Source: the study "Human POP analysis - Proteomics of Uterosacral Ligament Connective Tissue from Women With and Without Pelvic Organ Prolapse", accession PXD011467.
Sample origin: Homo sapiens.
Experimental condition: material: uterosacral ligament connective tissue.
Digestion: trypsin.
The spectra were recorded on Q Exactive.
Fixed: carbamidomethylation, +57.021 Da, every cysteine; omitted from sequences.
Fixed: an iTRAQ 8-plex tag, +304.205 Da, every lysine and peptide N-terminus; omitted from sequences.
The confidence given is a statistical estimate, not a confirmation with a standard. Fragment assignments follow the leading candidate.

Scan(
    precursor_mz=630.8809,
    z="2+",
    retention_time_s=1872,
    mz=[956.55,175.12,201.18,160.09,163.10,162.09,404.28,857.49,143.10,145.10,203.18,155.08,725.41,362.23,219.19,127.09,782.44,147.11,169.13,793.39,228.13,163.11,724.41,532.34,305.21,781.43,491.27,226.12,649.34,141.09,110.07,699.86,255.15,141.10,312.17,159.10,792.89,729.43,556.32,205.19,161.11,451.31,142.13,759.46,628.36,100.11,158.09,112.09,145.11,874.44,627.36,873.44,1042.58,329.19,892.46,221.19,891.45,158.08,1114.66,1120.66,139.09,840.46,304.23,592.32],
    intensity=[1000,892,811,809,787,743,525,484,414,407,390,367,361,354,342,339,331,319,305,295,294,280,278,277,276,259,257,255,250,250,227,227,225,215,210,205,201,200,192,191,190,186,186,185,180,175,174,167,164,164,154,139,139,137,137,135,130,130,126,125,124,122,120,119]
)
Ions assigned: R-NH3 immonium at 112.09; y1-NH3 at 158.09; y1 at 175.12; cleaved tag at 305.21; b1 at 404.28; b2 at 532.34; y6 at 729.43; b4 at 759.46; y7-NH3 at 840.46; y7 at 857.49
Candidate sequences:
  VQVQVVER: 95%
PTMs: only the fixed ones; Molecular formula: C48[13C]7H97N16[15N]O16; Mass error: -2.5 ppm; Share of listed intensity explained: 18%; From protein: Flotillin-1 (FLOT1, O75955); Position in protein: 254-261; Organism: Homo sapiens; Stretches of unproven order: V3-Q4, V5-E7